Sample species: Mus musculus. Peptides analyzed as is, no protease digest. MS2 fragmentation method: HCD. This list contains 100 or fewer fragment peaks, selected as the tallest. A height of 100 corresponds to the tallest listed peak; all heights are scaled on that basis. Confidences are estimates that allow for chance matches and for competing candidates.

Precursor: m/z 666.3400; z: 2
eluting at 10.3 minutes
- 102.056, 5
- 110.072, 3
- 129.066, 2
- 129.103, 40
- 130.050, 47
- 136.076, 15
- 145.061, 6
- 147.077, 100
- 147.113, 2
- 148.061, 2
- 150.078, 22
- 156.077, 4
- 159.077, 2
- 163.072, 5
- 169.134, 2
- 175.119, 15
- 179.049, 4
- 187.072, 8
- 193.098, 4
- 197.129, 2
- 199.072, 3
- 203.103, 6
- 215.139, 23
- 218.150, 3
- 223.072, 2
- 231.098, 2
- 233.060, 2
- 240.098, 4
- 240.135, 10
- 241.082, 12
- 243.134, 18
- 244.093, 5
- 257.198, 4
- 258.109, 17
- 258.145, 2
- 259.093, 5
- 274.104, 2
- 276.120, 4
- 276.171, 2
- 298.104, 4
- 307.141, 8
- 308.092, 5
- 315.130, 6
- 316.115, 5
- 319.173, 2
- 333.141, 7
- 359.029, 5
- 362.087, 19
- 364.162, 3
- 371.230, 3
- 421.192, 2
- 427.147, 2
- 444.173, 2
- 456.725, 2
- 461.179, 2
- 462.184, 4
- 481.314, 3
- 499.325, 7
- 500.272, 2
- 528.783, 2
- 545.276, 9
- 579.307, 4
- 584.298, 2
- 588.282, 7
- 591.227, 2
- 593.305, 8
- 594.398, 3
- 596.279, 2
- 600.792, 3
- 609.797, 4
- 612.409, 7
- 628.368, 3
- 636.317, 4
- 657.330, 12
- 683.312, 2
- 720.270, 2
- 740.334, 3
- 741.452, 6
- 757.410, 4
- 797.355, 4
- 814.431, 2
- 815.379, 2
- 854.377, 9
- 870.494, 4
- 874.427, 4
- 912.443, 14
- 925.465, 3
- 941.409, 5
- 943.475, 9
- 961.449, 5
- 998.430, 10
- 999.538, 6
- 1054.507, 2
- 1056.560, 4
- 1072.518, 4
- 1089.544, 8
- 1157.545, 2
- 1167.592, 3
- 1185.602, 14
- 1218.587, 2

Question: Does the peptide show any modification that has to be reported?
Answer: No, there is none to report.

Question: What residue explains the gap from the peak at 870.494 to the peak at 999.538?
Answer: Gap 129.044: glutamate (E), residue mass 129.043.

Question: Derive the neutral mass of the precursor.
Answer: The neutral mass is 1330.665 Da, from (m/z − 1.00728) × 2.

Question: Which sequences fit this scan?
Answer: IEKKLEEEGEQ 0.99

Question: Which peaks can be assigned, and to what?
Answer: 102.056: imm. E, 129.066: y1-H2O, 130.050: y1-NH3, 147.077: y1, 159.077: int. EG-CO, 187.072: int. EG, 215.139: a2, 240.135: int. EK-H2O, 243.134: b2, 257.198: int. KK, 258.109: y2-H2O, 258.145: int. EK, 259.093: y2-NH3, 276.120: y2, 315.130: y3-H2O, 316.115: y3-NH3, 333.141: y3, 371.230: b3, 444.173: y4-H2O, 462.184: y4, 481.314: b4-H2O, 499.325: b4, 500.272: b8^2+, 528.783: b9^2+, 545.276: y9^2+, 584.298: b10-H2O^2+, 591.227: y5, 593.305: b10^2+, 594.398: b5-H2O, 600.792: y10-H2O^2+, 609.797: y10^2+, 612.409: b5, 657.330: p-H2O^2+, 720.270: y6, 741.452: b6, 870.494: b7, 961.449: y8, 999.538: b8, 1056.560: b9, 1072.518: y9-NH3, 1089.544: y9, 1167.592: b10-H2O, 1185.602: b10, 1218.587: y10

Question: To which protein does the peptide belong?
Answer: Sterol carrier protein 2 (Scp2, P32020), residues 440 to 450.